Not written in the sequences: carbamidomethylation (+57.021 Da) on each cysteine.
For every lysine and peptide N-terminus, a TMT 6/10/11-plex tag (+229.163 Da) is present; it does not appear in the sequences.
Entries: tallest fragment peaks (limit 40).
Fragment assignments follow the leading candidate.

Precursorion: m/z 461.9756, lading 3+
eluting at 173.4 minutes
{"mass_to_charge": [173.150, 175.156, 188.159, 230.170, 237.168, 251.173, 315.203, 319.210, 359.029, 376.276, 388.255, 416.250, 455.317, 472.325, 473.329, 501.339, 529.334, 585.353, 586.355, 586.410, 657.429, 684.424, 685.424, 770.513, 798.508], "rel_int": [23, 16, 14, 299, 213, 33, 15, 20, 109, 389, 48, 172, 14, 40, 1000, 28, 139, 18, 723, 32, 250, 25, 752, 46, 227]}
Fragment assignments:
376.276	y1
473.329	y2
237.168	y2 2+
586.410	y3
416.250	b1
529.334	b2
586.355	b3
685.424	b4
798.508	b5
455.317	y2-H2O
388.255	a1
501.339	a2
657.429	a4
770.513	a5
230.170	intact tag
Sequence: WLGVLLPK
Match probability: 0.99
Modifications: only the fixed ones
Theoretical neutral mass: 1382.9055 Da
Mass error: -0.4 ppm
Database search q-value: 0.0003
Protein's organism: Homo sapiens
Residues whose order the peaks leave open: none

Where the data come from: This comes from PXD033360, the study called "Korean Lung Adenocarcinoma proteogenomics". Derived from Homo sapiens. The sample: material: lung tissue; clinical group: never-smoker lung adenocarcinoma without EGFR or ALK alteration; extract: tryptic peptides, high-pH reversed-phase fraction, global proteome; fraction: 14. Proteolysis was carried out with trypsin. Run on Q Exactive, fragmented with HCD.